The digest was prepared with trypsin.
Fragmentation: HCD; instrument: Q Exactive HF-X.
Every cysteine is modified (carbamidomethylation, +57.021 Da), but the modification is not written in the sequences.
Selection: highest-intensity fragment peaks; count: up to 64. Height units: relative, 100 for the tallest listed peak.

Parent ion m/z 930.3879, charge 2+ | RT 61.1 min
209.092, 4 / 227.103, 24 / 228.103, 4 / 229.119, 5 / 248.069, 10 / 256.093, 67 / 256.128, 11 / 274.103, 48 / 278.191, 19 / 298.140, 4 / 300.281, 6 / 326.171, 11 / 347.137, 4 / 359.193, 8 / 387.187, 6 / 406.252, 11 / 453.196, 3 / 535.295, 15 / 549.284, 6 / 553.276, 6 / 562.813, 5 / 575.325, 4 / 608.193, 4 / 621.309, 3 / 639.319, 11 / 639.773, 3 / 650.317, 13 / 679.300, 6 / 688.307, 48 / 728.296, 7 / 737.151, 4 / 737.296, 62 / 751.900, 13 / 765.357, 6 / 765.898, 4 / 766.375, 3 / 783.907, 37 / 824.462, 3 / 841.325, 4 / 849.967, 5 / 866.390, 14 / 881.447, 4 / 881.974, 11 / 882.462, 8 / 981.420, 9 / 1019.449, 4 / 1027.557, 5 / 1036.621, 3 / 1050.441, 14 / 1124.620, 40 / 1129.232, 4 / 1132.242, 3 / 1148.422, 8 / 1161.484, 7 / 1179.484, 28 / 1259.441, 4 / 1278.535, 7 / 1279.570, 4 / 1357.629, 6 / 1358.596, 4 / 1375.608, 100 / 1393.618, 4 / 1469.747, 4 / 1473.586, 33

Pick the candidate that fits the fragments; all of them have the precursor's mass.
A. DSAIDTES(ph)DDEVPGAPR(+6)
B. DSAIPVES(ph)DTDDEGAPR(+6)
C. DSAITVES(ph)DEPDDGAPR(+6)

B = DSAIPVES(ph)DTDDEGAPR(+6). b and y ion matches: 6 for A, 11 for B and 6 for C.

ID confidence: firm, 99%
Fragment assignments: y2 278.191 | y4 406.252 | y5 535.295 | y6 650.317 | y8 866.390 | y9 981.420 | y10 1148.422 | y13 1473.586 | y13^2 737.296 | b3 274.103 | b4 387.187 | y10-98 1050.441 | y11-98 1179.484 | y11-18 1259.441 | y12-98^2 639.773 | y13-98 1375.608 | y13-98^2 688.307 | y13-18^2 728.296 | b3-18 256.093 | a4 359.193 | internal VE 229.119 | internal PVE 326.171 | internal PVES(ph)D 608.193